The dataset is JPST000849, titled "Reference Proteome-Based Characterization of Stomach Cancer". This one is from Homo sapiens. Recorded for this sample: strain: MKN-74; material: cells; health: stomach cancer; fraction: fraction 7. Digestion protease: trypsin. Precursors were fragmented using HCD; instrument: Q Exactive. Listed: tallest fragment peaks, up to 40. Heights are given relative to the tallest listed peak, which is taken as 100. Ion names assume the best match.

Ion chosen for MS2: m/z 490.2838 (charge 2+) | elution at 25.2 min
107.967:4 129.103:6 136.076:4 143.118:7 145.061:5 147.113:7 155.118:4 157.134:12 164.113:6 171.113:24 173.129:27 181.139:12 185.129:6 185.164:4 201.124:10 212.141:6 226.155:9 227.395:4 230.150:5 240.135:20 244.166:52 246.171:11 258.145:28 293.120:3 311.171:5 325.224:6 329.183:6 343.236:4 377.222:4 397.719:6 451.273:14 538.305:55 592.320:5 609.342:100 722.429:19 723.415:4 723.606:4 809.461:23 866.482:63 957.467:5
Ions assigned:
609.342: y6
866.482: y9
538.305: y5
258.145: b3
173.129: int(SL-CO)
171.113: b2
809.461: y8
240.135: b3-H2O
722.429: y7
451.273: y4
157.134: int(LA-CO)
181.139: y1
201.124: int(SL)
143.118: a2
185.129: int(LA)
329.183: int(GSLA)
164.113: y1-NH3
230.150: a3
592.320: y6-NH3
145.061: int(GS)
377.222: y3-NH3
Candidate: IGSLASGNVR(+6.02)
Conf.: very strong, 99%
Formula: C34[13C]6H72N14O14; Calculated monoisotopic mass: 978.5554 Da; Precursor mass error: -2.4 ppm; Share of listed intensity explained: 76%; From protein: Activity-dependent neuroprotector homeobox protein (ADNP, Q9H2P0); Taxon: Homo sapiens; Stretches of unproven order: G7-V9